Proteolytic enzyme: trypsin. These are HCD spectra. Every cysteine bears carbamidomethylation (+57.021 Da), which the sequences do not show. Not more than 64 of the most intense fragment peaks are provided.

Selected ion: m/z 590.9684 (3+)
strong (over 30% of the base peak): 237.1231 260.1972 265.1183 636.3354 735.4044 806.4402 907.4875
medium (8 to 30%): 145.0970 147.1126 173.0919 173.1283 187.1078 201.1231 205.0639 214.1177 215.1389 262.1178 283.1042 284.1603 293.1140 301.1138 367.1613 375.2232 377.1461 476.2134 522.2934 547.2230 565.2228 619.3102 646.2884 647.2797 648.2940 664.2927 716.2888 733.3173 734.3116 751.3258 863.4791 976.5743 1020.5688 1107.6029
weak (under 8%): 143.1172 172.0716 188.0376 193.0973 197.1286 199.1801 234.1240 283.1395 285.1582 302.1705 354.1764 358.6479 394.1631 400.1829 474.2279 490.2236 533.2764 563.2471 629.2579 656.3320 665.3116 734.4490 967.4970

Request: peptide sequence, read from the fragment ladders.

Precursor m/z 590.9684 at 3+ works out to 1769.883 Da neutral mass.

y ladder from the C-terminus, baseline water + proton = 19.018:
y1 147.1126: +128.0948 = K
y2 260.1972: +113.0846 = L/I
y3 375.2232: +115.0260 = D
y4 522.2934: +147.0702 = F
y5 636.3354: +114.0420 = N
y6 735.4044: +99.0690 = V
y7 806.4402: +71.0358 = A
y8 907.4875: +101.0473 = T
y9 1020.5688: +113.0813 = L/I
y10 1107.6029: +87.0341 = S
MH+ - last y ion: 663.29 = an unassigned stretch

With a proton (1.007) as the starting point, the b ladder from the N-terminus reads:
b2 265.1183: +264.1110 = a gap that fits T + Y (order open)
b3 394.1631: +129.0448 = E
b5 565.2228: +171.0597 = a gap that fits G + N (order open)
b6 664.2927: +99.0699 = V
b7 751.3258: +87.0331 = S

The steps fix [264.1110 Da]E[171.0597 Da]VSLTAVNFDLK, where a mass stands for residues that they leave open. Read L as L or I.

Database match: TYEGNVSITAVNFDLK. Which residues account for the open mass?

TY accounts for the 264.1110 gap (calc. 264.111).
GN accounts for the 171.0597 gap (calc. 171.064).
The whole peptide comes to 1769.884 Da, against 1769.883 measured.

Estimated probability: 99%
Labelled peaks: 237.1231 a_2; 907.4875 y_8; 735.4044 y_6; 636.3354 y_5; 806.4402 y_7; 260.1972 y_2; 265.1183 b_2; 301.1138 internal EGN; 262.1178 internal NF; 522.2934 y_4; 664.2927 b_6; 565.2228 b_5; 377.1461 internal NFD; 147.1126 y_1; 187.1078 internal VS; 375.2232 y_3; 173.0919 internal TA; 1020.5688 y_9; 214.1177 internal NV; 145.0970 internal TA-CO; 733.3173 b_7-H2O; 283.1042 internal EGN-H2O; 476.2134 internal VNFD; 619.3102 y_5-NH3; 751.3258 b_7; 646.2884 b_6-H2O; 201.1231 internal SI; 1107.6029 y_10; 215.1389 internal IT; 173.1283 internal SI-CO; 293.1140 internal YE; 284.1603 internal SIT-H2O; 172.0716 internal GN; 400.1829 internal EGNV; 394.1631 b_3; 285.1582 internal AVN; 234.1240 internal NF-CO; 197.1286 internal IT-H2O; 302.1705 internal SIT